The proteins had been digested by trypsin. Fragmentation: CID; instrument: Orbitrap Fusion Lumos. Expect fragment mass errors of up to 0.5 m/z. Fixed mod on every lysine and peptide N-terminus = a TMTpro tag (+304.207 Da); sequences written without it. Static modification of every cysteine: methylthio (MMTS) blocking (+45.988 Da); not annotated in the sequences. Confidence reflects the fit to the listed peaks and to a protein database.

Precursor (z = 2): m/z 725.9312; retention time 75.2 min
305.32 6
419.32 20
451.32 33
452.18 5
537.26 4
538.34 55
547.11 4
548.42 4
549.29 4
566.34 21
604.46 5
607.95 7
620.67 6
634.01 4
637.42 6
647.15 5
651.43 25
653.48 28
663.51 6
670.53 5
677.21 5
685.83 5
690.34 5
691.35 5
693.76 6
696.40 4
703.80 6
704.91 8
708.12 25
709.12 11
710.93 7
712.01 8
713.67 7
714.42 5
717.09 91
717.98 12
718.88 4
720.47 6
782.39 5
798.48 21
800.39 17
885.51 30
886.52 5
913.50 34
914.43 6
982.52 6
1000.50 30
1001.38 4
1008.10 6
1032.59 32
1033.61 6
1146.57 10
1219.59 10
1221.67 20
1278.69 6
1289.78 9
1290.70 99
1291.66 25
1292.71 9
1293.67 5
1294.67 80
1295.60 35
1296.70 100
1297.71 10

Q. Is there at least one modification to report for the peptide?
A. No, there is none to report.

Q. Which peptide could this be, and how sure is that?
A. NFSFLSK
Confidence: very high, 99%
Alternatives: none found

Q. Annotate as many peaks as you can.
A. 451.32 y1; 651.43 y3; 798.48 y4; 885.51 y5; 1032.59 y6; 419.32 b1; 566.34 b2; 653.48 b3; 800.39 b4; 913.50 b5; 1000.50 b6; 548.42 b2-H2O; 549.29 b2-NH3; 782.39 b4-H2O; 982.52 b6-H2O; 538.34 y2 or a2; 717.09 parent-H2O 2+; 452.18 y1 isotope; 886.52 y5 isotope; 914.43 b5 isotope; 1001.38 b6 isotope; 1033.61 y6 isotope

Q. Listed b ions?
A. b1, b2, b3, b4, b5 and b6.